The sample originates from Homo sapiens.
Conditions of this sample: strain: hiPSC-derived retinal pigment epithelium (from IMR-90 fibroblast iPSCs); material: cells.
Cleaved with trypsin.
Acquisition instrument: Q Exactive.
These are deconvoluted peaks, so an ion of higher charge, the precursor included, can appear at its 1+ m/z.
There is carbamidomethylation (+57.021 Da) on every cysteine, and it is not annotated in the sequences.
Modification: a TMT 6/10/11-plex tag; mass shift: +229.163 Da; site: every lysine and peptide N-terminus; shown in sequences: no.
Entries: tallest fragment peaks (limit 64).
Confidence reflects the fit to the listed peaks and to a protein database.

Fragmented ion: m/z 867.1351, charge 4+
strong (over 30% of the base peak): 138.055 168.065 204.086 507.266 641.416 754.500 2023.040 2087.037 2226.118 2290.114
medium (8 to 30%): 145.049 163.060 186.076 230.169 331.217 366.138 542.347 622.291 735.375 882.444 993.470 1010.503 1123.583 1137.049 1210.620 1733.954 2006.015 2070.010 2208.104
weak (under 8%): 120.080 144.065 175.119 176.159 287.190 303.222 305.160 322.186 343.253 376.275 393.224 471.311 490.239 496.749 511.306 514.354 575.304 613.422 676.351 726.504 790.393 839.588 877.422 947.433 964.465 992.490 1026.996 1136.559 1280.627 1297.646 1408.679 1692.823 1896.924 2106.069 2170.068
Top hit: TPM[Oxidation]TN[Glycan:HexNAc2Hex6]SSIQFLDNAFR, probability 0.90
PTMs: oxidation on M3 and an N-glycan of composition HexNAc2Hex6 on N5
Calculated monoisotopic mass: 3464.5113 Da
Bonds covered: 14 of 15
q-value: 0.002
Species: Homo sapiens
Annotated peaks:
175.119 y1
322.186 y2
393.224 y3
507.266 y4
622.291 y5
735.375 y6
882.444 y7
1010.503 y8
1123.583 y9
1210.620 y10
1297.646 y11
331.217 b1
575.304 b3
676.351 b4
790.393 b5
877.422 b6
964.465 b7
305.160 y2-NH3
490.239 y4-NH3
992.490 y8-H2O
993.470 y8-NH3
496.749 y8-H2O²⁺
1280.627 y11-NH3
1692.823 y15-CH4SO
511.306 b3-CH4SO
947.433 b7-NH3
303.222 a1
138.055 HexNAc fragment
144.065 HexNAc fragment
168.065 HexNAc-2H2O
186.076 HexNAc-H2O
204.086 HexNAc
366.138 HexHexNAc
2087.037 Y0
2290.114 Y1
120.080 F immonium
230.169 intact tag